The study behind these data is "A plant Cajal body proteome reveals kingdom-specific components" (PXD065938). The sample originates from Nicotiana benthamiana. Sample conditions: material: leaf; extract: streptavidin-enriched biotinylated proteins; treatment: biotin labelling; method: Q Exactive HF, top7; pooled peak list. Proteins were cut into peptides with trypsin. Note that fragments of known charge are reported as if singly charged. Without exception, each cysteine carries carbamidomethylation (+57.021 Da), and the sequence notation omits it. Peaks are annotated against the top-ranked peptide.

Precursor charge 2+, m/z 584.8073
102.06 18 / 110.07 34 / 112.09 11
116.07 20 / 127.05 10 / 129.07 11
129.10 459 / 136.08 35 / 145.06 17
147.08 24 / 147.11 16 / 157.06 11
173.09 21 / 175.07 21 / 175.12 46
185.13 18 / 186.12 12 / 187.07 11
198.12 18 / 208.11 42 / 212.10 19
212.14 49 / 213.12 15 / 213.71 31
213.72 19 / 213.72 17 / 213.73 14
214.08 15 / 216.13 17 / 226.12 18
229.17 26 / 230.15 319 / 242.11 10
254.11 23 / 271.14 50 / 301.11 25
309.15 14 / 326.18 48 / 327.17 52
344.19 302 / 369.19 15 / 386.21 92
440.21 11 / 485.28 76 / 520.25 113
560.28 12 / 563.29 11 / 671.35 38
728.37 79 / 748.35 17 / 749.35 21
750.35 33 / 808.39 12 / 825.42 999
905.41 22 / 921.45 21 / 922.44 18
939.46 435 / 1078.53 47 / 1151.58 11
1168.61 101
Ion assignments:
E immonium: 102.06
R-NH3 immonium: 112.09
y_1: 175.12
int(GE): 187.07
int(NP): 212.10
b_2-H2O: 212.14
b_2-NH3: 213.12
b_2: 230.15
b_3-H2O: 326.18
b_3-NH3: 327.17
b_3: 344.19
y_3-NH3: 369.19
y_3: 386.21
int(EVPN): 440.21
y_4: 485.28
y_6: 671.35
y_7: 728.37
y_8-NH3: 808.39
y_8: 825.42
y_9-H2O: 921.45
y_9-NH3: 922.44
y_9: 939.46
parent: 1168.61
Best hit: TKNPGGEVPNR
ID confidence: 99%
Monoisotopic mass: 1167.5996 Da
Precursor mass error: +0.4 ppm
Bonds covered: 7 of 10
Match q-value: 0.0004
Neutral mass: 1167.600 Da